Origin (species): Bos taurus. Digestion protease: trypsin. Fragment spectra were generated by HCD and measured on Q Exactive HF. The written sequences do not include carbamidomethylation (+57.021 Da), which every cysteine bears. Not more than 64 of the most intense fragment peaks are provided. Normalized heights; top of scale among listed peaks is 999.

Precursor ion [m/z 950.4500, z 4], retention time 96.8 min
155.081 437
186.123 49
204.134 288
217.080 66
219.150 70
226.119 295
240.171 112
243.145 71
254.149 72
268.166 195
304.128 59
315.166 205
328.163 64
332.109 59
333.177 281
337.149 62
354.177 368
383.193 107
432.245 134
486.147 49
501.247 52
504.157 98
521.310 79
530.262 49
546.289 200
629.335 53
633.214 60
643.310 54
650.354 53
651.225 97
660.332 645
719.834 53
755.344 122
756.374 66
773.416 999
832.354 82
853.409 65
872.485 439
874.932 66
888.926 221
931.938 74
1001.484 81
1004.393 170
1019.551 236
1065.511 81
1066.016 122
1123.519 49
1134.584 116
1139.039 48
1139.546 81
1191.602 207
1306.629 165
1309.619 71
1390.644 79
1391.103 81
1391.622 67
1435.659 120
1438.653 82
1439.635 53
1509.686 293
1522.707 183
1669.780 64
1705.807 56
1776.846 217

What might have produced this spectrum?
  GPLPGVEFVLEHDGEEAPQQFSEDGDFVINNVEGK | 99%

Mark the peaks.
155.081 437 b2
186.123 49 y2-H2O
204.134 288 y2
217.080 66 unknown
219.150 70 unknown
226.119 295 internal PQ
240.171 112 a3
243.145 71 unknown
254.149 72 internal PGV
268.166 195 b3
304.128 59 unknown
315.166 205 y3-H2O
328.163 64 internal NNV
332.109 59 internal SED
333.177 281 y3
337.149 62 unknown
354.177 368 internal PQQ
383.193 107 internal PGVE
432.245 134 y4
486.147 49 unknown
501.247 52 internal PQQF
504.157 98 unknown
521.310 79 b6
530.262 49 internal PGVEF
546.289 200 y5
629.335 53 b12-H2O++
633.214 60 unknown
643.310 54 y6-NH3
650.354 53 b7
651.225 97 unknown
660.332 645 y6
719.834 53 unknown
755.344 122 unknown
756.374 66 unknown
773.416 999 y7
832.354 82 unknown
853.409 65 b16++
872.485 439 y8
874.932 66 unknown
888.926 221 b17++
931.938 74 unknown
1001.484 81 b19++
1004.393 170 unknown
1019.551 236 y9
1065.511 81 b20++
1066.016 122 b20++ isotope
1123.519 49 unknown
1134.584 116 y10
1139.039 48 b21++
1139.546 81 b21++ isotope
1191.602 207 y11
1306.629 165 y12
1309.619 71 unknown
1390.644 79 unknown
1391.103 81 unknown
1391.622 67 unknown
1435.659 120 y13
1438.653 82 unknown
1439.635 53 unknown
1509.686 293 unknown
1522.707 183 y14
1669.780 64 y15
1705.807 56 b16
1776.846 217 b17

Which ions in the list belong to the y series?
y2, y3, y4, y5, y6, y7, y8, y9, y10, y11, y12, y13, y14 and y15.